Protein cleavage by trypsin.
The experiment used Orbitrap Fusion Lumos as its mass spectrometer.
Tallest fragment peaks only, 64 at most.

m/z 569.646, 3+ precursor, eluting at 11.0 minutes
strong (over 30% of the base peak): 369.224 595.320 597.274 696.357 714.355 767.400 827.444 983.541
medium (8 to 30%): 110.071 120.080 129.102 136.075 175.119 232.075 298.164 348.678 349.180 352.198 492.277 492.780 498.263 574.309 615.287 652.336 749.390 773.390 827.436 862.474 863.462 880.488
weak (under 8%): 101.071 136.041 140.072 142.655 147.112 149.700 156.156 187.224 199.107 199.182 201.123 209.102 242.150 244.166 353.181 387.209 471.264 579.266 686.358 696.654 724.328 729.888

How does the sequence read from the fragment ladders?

Taking the precursor at m/z 569.646 with its charge of 3+, we get a neutral mass of 1705.916 Da.

y ions in order from the C-terminus, measured from water plus a proton (19.018):
y1 175.119: +156.101 = R
y3 369.224: +194.105 = a mass that would fit P + P
y4 498.263: +129.039 = E
y5 595.320: +97.057 = P
y6 696.357: +101.037 = T
y7 767.400: +71.043 = A
y8 880.488: +113.088 = L/I
Gap between the last y ion and the whole peptide (MH+): 826.44 = a gap of unknown composition

b ladder as read from the N-terminus, with a proton (1.007) as the base:
b2 209.102: +208.095 = a gap that may be A + H (this step gives no order)
b? 615.287: +406.185 = a gap of unknown composition
b? 714.355: +99.068 = V
b? 827.444: +113.089 = L/I

Putting the steps together: [208.095][406.185]VLLATPE[194.105]R. This is not a full sequence. Leu and Ile weigh the same, so both are written L.

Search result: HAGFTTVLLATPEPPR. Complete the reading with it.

208.095 Da is HA, whose residues add up to 208.096.
406.185 Da is GFTT, whose residues add up to 406.185.
194.105 Da is PP, whose residues add up to 194.106.
Calculated mass 1705.915 Da; observed 1705.916 Da.

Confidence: 99%
Marked peaks: Imm-H at 110.071, Imm-F at 120.080, y1 at 175.119, int TP at 199.107, int TV at 201.123, b2 at 209.102, y5++ at 298.164, b7-H2O++ at 348.678, y3-NH3 at 352.198, y3 at 369.224, y4 at 498.263, y5 at 595.320, b6-H2O at 597.274, b6 at 615.287, a7 at 686.358, y6 at 696.357, b7 at 714.355, y7-H2O at 749.390, y7 at 767.400, b8 at 827.444, y8-H2O at 862.474, y8-NH3 at 863.462, y8 at 880.488